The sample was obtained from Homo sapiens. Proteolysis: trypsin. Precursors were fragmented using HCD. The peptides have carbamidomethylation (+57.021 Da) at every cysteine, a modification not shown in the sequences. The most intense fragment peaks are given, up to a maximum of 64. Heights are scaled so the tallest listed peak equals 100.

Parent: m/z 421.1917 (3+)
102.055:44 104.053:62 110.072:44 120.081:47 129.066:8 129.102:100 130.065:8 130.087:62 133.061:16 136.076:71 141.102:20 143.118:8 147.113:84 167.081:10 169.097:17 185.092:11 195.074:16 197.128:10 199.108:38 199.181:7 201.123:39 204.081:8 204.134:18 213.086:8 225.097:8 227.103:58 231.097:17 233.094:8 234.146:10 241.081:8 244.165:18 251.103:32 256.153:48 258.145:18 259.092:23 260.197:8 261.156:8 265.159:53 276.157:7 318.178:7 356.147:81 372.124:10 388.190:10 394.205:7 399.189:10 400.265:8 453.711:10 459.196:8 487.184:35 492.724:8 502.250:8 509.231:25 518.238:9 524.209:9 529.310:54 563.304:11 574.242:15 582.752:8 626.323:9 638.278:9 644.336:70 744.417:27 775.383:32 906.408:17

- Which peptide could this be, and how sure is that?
  1) PEEMMDERPK [near certain]

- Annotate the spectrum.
  - y1-H2O, 129.102
- y1, 147.113
- b3, 356.147
- y5, 644.336
- y1-NH3, 130.087
- imm. M, 104.053
- b2, 227.103
- y4, 529.310
- y4²⁺, 265.159
- y4-H2O²⁺, 256.153
- imm. E, 102.055
- a2, 199.108
- b4, 487.184
- y6, 775.383
- y8-H2O²⁺, 509.231
- int(EE), 259.092
- y2, 244.165
- y7, 906.408
- int(EE-CO), 231.097
- y9-NH3²⁺, 574.242
- y6²⁺, 388.190
- y7²⁺, 453.711
- y8²⁺, 518.238
- y5-H2O, 626.323
- y9²⁺, 582.752
- y3, 400.265
- int(EE-H2O), 241.081